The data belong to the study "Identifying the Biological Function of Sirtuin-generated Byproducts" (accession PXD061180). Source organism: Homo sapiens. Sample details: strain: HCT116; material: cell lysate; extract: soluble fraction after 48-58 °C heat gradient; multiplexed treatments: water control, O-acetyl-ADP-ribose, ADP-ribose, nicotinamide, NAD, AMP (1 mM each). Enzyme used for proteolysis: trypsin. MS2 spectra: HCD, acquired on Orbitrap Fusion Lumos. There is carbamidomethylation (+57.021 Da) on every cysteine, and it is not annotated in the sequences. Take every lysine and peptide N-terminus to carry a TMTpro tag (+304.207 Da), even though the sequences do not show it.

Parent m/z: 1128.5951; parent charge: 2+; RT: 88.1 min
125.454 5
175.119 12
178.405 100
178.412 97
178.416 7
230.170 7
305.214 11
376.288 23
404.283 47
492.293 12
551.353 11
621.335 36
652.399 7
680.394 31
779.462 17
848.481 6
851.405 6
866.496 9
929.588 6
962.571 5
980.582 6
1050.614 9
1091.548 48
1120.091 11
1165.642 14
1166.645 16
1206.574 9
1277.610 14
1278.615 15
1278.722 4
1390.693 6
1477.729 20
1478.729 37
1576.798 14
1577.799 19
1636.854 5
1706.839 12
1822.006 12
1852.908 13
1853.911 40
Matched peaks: 175.119 y(1) +R, 492.293 y(4) +VAF, 621.335 y(5) +E, 1091.548 y(9), 1206.574 y(10) +D, 1277.610 y(11) +A, 1390.693 y(12) +L, 1477.729 y(13) +S, 1576.798 y(14) +V, 1852.908 y(16) +FE, 404.283 b(1) +V, 551.353 b(2) +F, 680.394 b(3) +E, 779.462 b(4) +V, 866.496 b(5) +S, 1050.614 b(7) +LA, 1165.642 b(8) +D, 1278.722 b(9) +L, 848.481 b(5)-H2O, 376.288 a(1), 652.399 a(3), 1120.091 parent-NH3(2+), 305.214 cleaved tag, 1166.645 b(8)+i, 1278.615 y(11)+i, 1577.799 y(14)+i
Best match: VFEVSLADLQNDEVAFR
Probability: 99%
Modifications: only the fixed ones
Elemental formula: C95[13C]7H159N23[15N]2O32
Calculated monoisotopic mass: 2255.1759 Da
Precursor error: -0.1 ppm
Matched intensity: 56%
Backbone bonds with an ion: 12 of 16
Protein's organism: Homo sapiens